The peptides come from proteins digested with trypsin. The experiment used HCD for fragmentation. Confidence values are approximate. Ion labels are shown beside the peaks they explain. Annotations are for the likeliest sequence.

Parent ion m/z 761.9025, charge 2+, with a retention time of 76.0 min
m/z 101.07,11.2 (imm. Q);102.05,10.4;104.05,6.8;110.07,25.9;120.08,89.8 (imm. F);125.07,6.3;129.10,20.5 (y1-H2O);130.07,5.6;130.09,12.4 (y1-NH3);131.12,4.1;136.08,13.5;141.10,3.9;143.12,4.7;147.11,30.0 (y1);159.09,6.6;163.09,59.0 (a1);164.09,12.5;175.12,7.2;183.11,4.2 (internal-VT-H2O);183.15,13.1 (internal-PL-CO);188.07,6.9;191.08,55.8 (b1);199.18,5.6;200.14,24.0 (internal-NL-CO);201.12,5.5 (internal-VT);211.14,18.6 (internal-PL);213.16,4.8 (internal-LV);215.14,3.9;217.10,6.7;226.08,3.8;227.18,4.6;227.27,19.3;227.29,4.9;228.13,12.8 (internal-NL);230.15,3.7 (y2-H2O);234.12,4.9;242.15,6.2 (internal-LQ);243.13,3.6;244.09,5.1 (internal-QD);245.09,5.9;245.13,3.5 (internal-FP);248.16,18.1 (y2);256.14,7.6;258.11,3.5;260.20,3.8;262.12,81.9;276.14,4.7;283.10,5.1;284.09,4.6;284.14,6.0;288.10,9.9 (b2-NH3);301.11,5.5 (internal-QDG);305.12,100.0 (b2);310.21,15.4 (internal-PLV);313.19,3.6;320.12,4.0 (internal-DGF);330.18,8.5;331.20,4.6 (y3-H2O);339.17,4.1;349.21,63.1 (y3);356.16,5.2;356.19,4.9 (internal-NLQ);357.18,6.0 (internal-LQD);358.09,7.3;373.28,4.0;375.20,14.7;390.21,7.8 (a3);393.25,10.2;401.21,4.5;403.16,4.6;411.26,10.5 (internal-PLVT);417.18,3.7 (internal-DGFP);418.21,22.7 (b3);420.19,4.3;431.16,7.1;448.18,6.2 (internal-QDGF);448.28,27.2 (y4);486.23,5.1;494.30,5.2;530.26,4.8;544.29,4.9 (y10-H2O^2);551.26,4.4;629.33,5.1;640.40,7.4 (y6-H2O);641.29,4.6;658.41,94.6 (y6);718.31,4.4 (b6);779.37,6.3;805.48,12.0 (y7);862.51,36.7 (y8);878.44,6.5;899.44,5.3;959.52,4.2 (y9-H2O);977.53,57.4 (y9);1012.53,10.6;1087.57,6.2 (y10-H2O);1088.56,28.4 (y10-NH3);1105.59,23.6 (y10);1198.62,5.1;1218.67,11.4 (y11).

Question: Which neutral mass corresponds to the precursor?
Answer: In daltons, 1521.790, from (m/z − 1.00728) × 2.

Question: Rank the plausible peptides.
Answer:
* (+43.01)-FNLQDGFPLVTTK (0.90)

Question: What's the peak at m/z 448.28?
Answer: The ion y4 gives the peak at m/z 448.28; it corresponds to the last 4 residues (VTTK), charge 1+.

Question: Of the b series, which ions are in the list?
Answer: b1, b2, b3 and b6.

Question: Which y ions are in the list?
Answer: y1, y2, y3, y4, y6, y7, y8, y9, y10 and y11.

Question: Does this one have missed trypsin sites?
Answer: None were missed.